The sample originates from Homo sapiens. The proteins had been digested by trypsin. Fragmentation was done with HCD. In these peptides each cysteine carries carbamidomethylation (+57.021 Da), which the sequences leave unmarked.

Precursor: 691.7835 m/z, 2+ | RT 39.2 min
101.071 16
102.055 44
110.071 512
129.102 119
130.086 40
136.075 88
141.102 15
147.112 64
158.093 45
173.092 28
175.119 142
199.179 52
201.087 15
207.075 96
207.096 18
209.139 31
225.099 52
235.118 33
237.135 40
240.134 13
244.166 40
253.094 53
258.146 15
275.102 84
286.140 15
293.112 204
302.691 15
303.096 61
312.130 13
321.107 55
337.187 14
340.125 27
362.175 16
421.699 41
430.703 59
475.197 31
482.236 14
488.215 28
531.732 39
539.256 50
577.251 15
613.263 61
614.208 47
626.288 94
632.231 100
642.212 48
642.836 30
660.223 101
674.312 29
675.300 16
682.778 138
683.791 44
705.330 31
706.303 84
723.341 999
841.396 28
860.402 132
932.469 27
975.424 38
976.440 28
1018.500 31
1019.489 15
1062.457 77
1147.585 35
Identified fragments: {"175.119": "y1", "482.236": "y4", "539.256": "y5", "626.288": "y6", "723.341": "y7", "362.175": "y7++", "860.402": "y8", "430.703": "y8++", "975.424": "y9", "488.215": "y9++", "1062.457": "y10", "531.732": "y10++", "613.263": "y11++", "321.107": "b2", "660.223": "b5", "158.093": "y1-NH3", "705.330": "y7-H2O", "421.699": "y8-H2O++", "303.096": "b2-H2O", "642.212": "b5-H2O", "293.112": "a2", "632.231": "a5", "682.778": "precursor-H2O++", "225.099": "DH-CO internal", "235.118": "HP internal", "253.094": "DH internal", "340.125": "SDH internal", "110.071": "imm H", "136.075": "imm Y"}
Suggested sequence: (ac)-DYSDHPSGGSYR [99%]
Mods: acetylation on the N-terminus | Theoretical neutral mass: 1381.5535 Da | Share of listed intensity explained: 73% | Backbone bonds with an ion: 9 of 11